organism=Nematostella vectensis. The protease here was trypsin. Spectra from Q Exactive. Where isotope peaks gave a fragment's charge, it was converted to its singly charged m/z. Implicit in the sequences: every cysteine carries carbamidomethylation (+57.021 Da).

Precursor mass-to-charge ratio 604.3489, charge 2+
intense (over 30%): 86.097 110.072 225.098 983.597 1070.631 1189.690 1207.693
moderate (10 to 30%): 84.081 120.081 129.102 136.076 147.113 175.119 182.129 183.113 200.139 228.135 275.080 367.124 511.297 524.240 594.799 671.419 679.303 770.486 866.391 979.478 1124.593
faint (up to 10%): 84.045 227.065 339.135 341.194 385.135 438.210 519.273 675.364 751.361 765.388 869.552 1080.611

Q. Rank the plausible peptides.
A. {"HSNVVVNLIGR": "99%"}

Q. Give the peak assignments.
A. 86.097 L/I immonium | 110.072 H immonium | 175.119 y1 | 200.139 int NL-CO | 225.098 b2 | 228.135 int NL | 438.210 b4 | 519.273 b5-H2O | 671.419 y6 | 770.486 y7 | 869.552 y8 | 983.597 y9 | 1070.631 y10 | 1207.693 precursor

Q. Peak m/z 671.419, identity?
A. m/z 671.419 is y6: the last 6 residues (VNLIGR), charge 1+.

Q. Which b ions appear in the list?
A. b2 and b4.

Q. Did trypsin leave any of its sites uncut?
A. No missed sites.

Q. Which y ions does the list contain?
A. y1, y6, y7, y8, y9 and y10.